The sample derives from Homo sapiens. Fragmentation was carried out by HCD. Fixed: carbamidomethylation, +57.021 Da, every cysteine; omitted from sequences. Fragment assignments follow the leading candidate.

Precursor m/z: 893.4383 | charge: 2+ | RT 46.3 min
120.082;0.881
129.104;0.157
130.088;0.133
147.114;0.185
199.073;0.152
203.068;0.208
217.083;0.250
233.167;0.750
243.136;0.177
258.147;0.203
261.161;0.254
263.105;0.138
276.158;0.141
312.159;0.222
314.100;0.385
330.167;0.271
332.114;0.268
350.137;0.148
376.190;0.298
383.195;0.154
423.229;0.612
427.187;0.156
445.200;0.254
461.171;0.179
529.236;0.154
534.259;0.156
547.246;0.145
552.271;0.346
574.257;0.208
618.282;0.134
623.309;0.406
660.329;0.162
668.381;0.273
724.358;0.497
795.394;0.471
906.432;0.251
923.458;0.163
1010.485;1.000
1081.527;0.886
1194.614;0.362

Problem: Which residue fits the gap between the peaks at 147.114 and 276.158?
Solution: They sit 129.044 apart, and that matches glutamate (E) (residue mass 129.043).

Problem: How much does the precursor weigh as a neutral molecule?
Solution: Multiplying (m/z − 1.00728) by 2 gives a neutral mass of 1784.862 Da.

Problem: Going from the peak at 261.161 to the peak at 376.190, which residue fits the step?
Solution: Taking the difference yields 115.029, in agreement with aspartate (D), residue mass 115.027.

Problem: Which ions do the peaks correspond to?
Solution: 1010.485 is y9; 1081.527 is y10; 120.082 is imm. F; 233.167 is a2; 423.229 is y3; 724.358 is y6; 795.394 is y7; 623.309 is y5; 314.100 is int. DSE-H2O; 1194.614 is y11; 552.271 is y4; 376.190 is b3; 330.167 is int. SEL; 332.114 is int. DSE; 261.161 is b2; 445.200 is int. DSEL; 906.432 is y8-NH3; 217.083 is int. SE; 312.159 is int. SEL-H2O; 203.068 is int. DS; 574.257 is b5-H2O; 258.147 is y2-H2O; 147.114 is y1; 243.136 is int. EL; 923.458 is y8; 129.104 is y1-H2O; 534.259 is y4-H2O; 199.073 is int. SE-H2O; 350.137 is int. FDS; 276.158 is y2; 263.105 is int. FD; 130.088 is y1-NH3

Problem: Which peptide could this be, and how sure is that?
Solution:
* LFDSELASQATAEFEK, 99%

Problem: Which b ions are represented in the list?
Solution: b2 and b3.